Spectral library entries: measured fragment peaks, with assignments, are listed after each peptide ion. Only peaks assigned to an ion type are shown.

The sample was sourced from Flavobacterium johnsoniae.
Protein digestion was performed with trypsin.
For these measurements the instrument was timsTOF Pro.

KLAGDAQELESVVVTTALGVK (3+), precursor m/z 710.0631
887.5630 ... 999 <y9>
788.4960 ... 698 <y8>
689.4200 ... 645 <y7>
813.4080 ... 552 <b8>
684.3700 ... 394 <b7>
588.3770 ... 296 <y6>
612.8170 ... 259 <b12-NH3++>
1142.5840 ... 220 <b11>
1340.7000 ... 215 <b13>
1125.5229 ... 199 <b11-NH3>
487.3190 ... 179 <y5>
1241.6440 ... 170 <b12>
785.4220 ... 143 <a8>
926.5040 ... 121 <b9>
1073.6541 ... 117 <y11>
286.1790 ... 113 <y3-NH3>
968.6220 ... 113 <y10-H2O>
Estimated probability: 99%